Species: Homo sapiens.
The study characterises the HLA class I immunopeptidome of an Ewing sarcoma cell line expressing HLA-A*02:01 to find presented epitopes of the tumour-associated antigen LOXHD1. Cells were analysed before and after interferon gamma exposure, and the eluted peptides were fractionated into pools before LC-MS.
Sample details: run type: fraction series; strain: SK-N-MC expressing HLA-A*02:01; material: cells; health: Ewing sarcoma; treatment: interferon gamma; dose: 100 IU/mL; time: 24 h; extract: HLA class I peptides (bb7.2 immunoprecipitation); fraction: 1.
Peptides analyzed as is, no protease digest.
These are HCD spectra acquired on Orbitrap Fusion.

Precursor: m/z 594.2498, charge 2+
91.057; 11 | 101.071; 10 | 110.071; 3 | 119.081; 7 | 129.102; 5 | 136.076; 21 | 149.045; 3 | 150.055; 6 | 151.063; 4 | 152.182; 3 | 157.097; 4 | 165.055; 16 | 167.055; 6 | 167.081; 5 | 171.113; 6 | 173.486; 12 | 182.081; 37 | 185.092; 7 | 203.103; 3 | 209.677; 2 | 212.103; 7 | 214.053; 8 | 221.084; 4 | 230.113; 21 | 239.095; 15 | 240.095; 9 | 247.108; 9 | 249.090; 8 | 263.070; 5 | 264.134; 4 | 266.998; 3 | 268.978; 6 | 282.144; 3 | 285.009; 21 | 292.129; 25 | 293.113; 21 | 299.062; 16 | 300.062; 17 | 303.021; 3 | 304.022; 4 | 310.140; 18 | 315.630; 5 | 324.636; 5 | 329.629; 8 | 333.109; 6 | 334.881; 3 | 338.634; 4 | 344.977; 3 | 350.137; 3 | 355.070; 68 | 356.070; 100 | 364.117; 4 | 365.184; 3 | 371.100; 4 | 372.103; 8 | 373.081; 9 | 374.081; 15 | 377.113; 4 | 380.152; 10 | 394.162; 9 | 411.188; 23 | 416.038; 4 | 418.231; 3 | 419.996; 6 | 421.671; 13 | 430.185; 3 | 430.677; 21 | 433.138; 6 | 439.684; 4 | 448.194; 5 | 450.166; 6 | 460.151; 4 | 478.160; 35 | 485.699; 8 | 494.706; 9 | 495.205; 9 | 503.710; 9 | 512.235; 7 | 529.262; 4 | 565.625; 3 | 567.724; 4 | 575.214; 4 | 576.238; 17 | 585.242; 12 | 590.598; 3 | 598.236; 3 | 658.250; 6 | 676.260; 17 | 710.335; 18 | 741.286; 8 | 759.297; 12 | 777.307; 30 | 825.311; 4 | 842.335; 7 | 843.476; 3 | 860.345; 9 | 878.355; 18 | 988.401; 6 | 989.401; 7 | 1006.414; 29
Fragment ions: 182.081 is y1; 310.140 is y2; 411.188 is y3; 512.235 is y4; 710.335 is y6; 249.090 is b2; 364.117 is b3; 478.160 is b4; 575.214 is b5; 676.260 is b6; 777.307 is b7; 878.355 is b8; 1006.414 is b9; 292.129 is y2-H2O; 293.113 is y2-NH3; 394.162 is y3-NH3; 495.205 is y4-NH3; 185.092 is b2-CH4SO; 460.151 is b4-H2O; 658.250 is b6-H2O; 759.297 is b7-H2O; 860.345 is b8-H2O; 988.401 is b9-H2O; 450.166 is a4; 585.242 is precursor-H2O^2; 377.113 is internal M[Oxidation]DN; 529.262 is internal PTTTQ; 101.071 is immonium Q; 136.076 is immonium Y; 989.401 is b9-H2O iso1
Best candidate: TM[Oxidation]DNPTTTQY
ID confidence: very high
Share of listed intensity explained: 39%; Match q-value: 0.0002; Source protein: Dynein light chain roadblock-type 1 (DYNLRB1, Q9NP97); Location: 33-42; Measured neutral mass: 1186.485 Da